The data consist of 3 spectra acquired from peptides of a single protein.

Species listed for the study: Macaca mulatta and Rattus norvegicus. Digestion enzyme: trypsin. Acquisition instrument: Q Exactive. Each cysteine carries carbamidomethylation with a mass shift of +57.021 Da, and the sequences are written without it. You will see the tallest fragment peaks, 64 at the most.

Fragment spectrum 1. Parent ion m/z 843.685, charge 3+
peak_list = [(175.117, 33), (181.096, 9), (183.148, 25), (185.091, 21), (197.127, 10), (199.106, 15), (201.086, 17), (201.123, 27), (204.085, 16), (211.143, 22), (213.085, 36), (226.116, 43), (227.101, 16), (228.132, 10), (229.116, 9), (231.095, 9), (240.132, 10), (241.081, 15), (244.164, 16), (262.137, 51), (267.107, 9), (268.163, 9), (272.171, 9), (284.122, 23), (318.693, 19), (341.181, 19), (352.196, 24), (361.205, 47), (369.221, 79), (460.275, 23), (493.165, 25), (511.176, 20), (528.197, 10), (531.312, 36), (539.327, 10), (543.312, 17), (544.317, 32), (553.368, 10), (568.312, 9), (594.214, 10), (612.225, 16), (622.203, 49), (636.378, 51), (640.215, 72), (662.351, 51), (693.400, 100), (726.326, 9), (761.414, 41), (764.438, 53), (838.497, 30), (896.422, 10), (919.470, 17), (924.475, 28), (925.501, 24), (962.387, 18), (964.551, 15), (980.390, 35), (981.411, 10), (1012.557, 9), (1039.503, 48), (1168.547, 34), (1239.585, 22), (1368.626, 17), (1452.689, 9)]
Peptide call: EEDHEPDKT(ph)EAEDYVMAVVDK
ID confidence: confident
Also possible: -
Ions assigned: y2 = 262.137; y3 = 361.205; y4 = 460.275; y5 = 531.312; y6 = 662.351; y7 = 761.414; y8 = 924.475; y9 = 1039.503; y10 = 1168.547; y11 = 1239.585; y12 = 1368.626; b4 = 511.176; b5 = 640.215; b8 = 980.390; y13-H3PO4^2 = 726.326; y16-H3PO4^2 = 896.422; b2-H2O = 241.081; b4-H2O = 493.165; b5-H2O = 622.203; b8-H2O = 962.387; a2 = 231.095; a5 = 612.225; internal PD-CO = 185.091; internal EP-CO = 199.106; internal EA = 201.086; internal PD = 213.085; internal EP = 227.101; internal HE = 267.107; internal PDK = 341.181

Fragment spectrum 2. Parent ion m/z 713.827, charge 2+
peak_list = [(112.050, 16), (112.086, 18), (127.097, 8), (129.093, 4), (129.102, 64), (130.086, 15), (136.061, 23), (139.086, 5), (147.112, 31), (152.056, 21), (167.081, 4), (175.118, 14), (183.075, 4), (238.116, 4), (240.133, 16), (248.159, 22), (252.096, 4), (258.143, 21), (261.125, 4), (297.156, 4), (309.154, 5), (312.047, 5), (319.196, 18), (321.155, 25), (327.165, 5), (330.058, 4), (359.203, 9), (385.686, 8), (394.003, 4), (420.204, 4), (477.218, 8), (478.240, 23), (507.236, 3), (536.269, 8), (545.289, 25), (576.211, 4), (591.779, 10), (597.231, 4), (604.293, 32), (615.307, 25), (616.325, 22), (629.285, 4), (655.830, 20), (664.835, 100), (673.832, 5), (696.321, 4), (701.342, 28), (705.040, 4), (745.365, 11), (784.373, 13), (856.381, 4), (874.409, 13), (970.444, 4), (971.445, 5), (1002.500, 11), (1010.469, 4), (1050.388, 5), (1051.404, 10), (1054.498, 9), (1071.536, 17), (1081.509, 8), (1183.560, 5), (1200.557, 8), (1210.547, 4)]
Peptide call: KES(ph)KEEAPEATK
ID confidence: confident
Also possible: -
Ions assigned: y1 = 147.112; y2 = 248.159; y3 = 319.196; y5 = 545.289; y6 = 616.325; y7 = 745.365; y8 = 874.409; y9 = 1002.500; b2 = 258.143; y1-H2O = 129.102; y1-NH3 = 130.086; y10-H3PO4^2 = 536.269; y11-H3PO4 = 1200.557; b2-H2O = 240.133; b3-H3PO4 = 327.165; b7-H3PO4 = 784.373; b9-H3PO4 = 1010.469; b10-H3PO4 = 1081.509; b11-H3PO4^2 = 591.779; p-H3PO4^2 = 664.835

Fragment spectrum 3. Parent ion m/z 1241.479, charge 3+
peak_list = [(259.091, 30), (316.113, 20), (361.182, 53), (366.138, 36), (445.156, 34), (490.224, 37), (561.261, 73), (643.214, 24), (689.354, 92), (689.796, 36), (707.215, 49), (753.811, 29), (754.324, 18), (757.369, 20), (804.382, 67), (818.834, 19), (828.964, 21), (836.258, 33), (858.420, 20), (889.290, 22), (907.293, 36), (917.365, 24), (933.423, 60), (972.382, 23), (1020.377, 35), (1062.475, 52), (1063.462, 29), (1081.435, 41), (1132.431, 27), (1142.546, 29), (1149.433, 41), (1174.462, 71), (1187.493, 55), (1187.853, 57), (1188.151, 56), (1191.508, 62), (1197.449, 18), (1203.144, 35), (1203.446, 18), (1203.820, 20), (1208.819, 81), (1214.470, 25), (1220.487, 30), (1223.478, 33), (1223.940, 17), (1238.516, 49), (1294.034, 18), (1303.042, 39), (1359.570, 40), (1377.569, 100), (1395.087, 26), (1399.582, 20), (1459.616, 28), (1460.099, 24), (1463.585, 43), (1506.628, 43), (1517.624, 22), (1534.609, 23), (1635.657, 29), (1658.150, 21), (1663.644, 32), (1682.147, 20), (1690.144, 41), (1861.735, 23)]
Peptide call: AEEDM(ox)DEALEKGEAEQS(ph)EEEGEEEEDKAEDAR
ID confidence: confident
Also possible: -
Ions assigned: y3 = 361.182; y4 = 490.224; y5 = 561.261; y6 = 689.354; y7 = 804.382; y8 = 933.423; y9 = 1062.475; y10 = 1191.508; y12 = 1377.569; y13 = 1506.628; y13^2 = 753.811; y14 = 1635.657; b4 = 445.156; b6 = 707.215; b7 = 836.258; b8 = 907.293; b9 = 1020.377; b10 = 1149.433; b13 = 1463.585; b14 = 1534.609; b15 = 1663.644; y12-H2O = 1359.570; y16-H3PO4^2 = 917.365; y19-H3PO4^2 = 1081.435; y21-H3PO4^2 = 1174.462; y22-H3PO4^2 = 1238.516; y23-H3PO4^2 = 1303.042; y25-H3PO4^2 = 1395.087; y26-H3PO4^2 = 1459.616; b6-CH4SO = 643.214; b8-H2O = 889.290; b13-CH4SO = 1399.582; b30-H3PO4^2 = 1690.144; p-H3PO4^3 = 1208.819; internal EE = 259.091; internal DEA = 316.113

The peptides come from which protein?
Microtubule-associated protein 1B (Map1b, P15205, Rattus norvegicus).